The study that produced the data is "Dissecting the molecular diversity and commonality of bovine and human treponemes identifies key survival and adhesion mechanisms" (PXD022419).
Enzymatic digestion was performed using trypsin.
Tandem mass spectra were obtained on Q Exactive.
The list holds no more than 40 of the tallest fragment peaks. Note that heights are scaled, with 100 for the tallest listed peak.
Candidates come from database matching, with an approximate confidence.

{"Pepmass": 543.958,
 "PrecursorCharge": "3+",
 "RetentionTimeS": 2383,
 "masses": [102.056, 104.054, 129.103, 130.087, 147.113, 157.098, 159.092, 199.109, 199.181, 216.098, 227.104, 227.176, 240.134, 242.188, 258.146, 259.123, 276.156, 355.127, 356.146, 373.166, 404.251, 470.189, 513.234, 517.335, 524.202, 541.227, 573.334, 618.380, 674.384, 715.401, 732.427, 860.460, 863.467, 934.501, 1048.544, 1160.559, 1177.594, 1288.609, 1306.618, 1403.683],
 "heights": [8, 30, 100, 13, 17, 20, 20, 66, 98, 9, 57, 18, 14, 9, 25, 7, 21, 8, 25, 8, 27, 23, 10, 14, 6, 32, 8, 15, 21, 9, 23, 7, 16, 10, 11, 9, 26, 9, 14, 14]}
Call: ILPEENAMNTLKEK
Confidence in the match: 99%
Modifications: none
Share of listed intensity explained: 85%
Bonds covered: 12 of 13
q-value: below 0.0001
Residues whose order the peaks leave open: none
Marked peaks: y(1) = 147.113 | y(2) = 276.156 | y(3) = 404.251 | y(4) = 517.335 | y(5) = 618.380 | y(6) = 732.427 | y(7) = 863.467 | y(8) = 934.501 | y(9) = 1048.544 | y(10) = 1177.594 | y(11) = 1306.618 | y(12) = 1403.683 | b(2) = 227.176 | y(1)-H2O = 129.103 | y(1)-NH3 = 130.087 | y(2)-H2O = 258.146 | y(6)-NH3 = 715.401 | y(10)-NH3 = 1160.559 | y(11)-H2O = 1288.609 | a(2) = 199.181 | int(PE-CO) = 199.109 | int(NT) = 216.098 | int(PE) = 227.104 | int(LK) = 242.188 | int(PEE) = 356.146 | int(PEEN) = 470.189 | int(PEENA) = 541.227 | immonium E = 102.056 | immonium M = 104.054